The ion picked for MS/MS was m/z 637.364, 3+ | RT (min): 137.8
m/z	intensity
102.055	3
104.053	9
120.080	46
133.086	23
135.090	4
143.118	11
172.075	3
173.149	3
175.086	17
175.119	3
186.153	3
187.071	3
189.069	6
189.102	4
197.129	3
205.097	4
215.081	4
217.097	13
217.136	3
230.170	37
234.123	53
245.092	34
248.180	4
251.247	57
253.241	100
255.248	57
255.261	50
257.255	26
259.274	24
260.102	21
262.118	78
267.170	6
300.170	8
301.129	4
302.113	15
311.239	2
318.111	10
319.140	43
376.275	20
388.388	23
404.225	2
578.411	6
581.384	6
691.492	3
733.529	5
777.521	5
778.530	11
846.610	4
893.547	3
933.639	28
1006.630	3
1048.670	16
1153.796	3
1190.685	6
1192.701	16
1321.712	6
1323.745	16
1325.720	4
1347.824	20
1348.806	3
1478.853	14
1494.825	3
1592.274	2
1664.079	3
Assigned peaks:
y1	376.275
y2	733.529
y3	846.610
y4	933.639
y5	1048.670
y6++	581.384
y8	1347.824
y9	1478.853
b2	262.118
b3	319.140
b2-NH3	245.092
b3-H2O	301.129
b3-NH3	302.113
a2	234.123
int. MGE	318.111
imm(E)	102.055
imm(M)	104.053
imm(F)	120.080
whole tag	230.170
Proposed peptide: NFGIMGEIDSLK(tmt)K(tmt)
Confidence: 99%
Elemental formula: C80[13C]8H146N18[15N]2O24S; Calculated mass: 1909.0749 Da; Bond coverage: 10 of 12; Observed mass: 1909.070 Da; Order taken from the database: N1-F2, G6-E7

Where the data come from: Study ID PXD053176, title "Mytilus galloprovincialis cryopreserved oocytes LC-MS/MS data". The biological source of the sample is Mytilus galloprovincialis. Recorded for this sample: material: oocytes; multiplexed conditions: seawater control, DMSO 1.5 M, ethylene glycol 1.5 M, each cryoprotectant with flash freezing or monitored slow freezing; fraction: 5. Enzymatic digestion was performed using trypsin. The spectra were recorded on LTQ Orbitrap Elite.